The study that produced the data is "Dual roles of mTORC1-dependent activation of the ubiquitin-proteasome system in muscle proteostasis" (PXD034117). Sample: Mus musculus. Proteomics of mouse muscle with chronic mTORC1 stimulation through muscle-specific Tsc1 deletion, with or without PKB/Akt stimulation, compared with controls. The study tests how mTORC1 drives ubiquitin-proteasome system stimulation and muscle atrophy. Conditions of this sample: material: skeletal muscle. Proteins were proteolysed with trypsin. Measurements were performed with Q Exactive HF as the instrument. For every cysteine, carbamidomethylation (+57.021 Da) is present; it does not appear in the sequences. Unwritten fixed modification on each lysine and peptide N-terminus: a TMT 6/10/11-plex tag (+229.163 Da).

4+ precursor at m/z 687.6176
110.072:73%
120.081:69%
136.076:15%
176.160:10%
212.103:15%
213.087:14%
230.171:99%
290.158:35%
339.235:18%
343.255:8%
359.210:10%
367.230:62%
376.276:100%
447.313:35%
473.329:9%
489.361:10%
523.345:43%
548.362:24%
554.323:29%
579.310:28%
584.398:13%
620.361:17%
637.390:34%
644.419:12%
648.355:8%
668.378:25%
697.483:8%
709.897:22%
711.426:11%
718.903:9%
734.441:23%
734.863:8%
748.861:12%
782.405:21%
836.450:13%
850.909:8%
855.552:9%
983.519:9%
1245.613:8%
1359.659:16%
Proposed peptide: HPDLSGFFDNHFGLISPNFK
Chance of being right: 0.99
PTMs: only the fixed ones | Elemental formula: C124[13C]8H189N29[15N]2O33 | Matched intensity: 71% | Bonds covered: 12 of 19 | Measured neutral mass: 2746.441 Da
Annotation: 376.276 [y1]; 230.171 [tag ion]; 110.072 [immonium H]; 120.081 [immonium F]; 367.230 [b1]; 523.345 [y2]; 290.158 [b3^2+]; 637.390 [y3]; 579.310 [b3]; 734.441 [y4]; 339.235 [a1]; 620.361 [y3-NH3]; 1359.659 [b10]; 212.103 [internal PN]; 213.087 [internal PD]; 836.450 [b6]; 748.861 [b11^2+]; 359.210 [y4-NH3^2+]; 983.519 [b7]; 1245.613 [b9]; 850.909 [b13^2+]